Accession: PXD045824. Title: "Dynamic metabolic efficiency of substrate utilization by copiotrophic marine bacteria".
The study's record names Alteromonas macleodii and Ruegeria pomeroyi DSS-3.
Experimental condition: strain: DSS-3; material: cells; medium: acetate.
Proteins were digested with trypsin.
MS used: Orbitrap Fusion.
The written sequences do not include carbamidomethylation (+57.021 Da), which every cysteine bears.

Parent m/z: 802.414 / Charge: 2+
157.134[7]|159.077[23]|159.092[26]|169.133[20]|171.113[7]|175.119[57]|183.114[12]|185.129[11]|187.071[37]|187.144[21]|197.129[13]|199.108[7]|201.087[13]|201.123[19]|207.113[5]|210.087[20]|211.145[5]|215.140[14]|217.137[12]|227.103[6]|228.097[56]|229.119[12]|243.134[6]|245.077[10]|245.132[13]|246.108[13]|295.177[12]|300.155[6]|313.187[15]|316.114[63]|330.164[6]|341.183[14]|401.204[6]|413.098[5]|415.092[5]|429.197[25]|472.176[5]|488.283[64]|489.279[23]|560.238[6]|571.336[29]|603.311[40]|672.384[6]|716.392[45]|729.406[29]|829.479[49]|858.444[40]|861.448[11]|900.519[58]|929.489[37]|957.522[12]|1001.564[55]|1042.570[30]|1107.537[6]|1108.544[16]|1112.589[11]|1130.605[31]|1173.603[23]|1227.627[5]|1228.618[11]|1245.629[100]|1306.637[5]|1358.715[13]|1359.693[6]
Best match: GSTIDETALLDALER
Conf.: 99%
Modified residues: none
Molecular formula: C67H114N18O27
Calculated monoisotopic mass: 1602.8101 Da
Share of listed intensity explained: 60%
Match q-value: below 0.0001
Protein match: D-isomer specific 2-hydroxyacid dehydrogenase family protein (SPO2422, Q5LQR6)
Species: Ruegeria pomeroyi
Precursor neutral mass: 1602.813 Da
Matched peaks:
157.134	internal AL-CO
159.077	internal DA-CO
175.119	y1+
185.129	internal AL
187.071	internal DA
187.144	internal TI-CO
197.129	internal TI-H2O
201.123	internal ID-CO
215.140	internal TI
228.097	b3-H2O+
229.119	internal ID
243.134	internal LE
245.077	internal DE
246.108	b3+
300.155	internal LDA
330.164	internal TID
341.183	b4-H2O+
429.197	internal DALE
488.283	y4+
603.311	y5+
716.392	y6+
829.479	y7+
900.519	y8+
1001.564	y9+
1112.589	y10-H2O+
1130.605	y10+
1227.627	y11-H2O+
1245.629	y11+
1358.715	y12+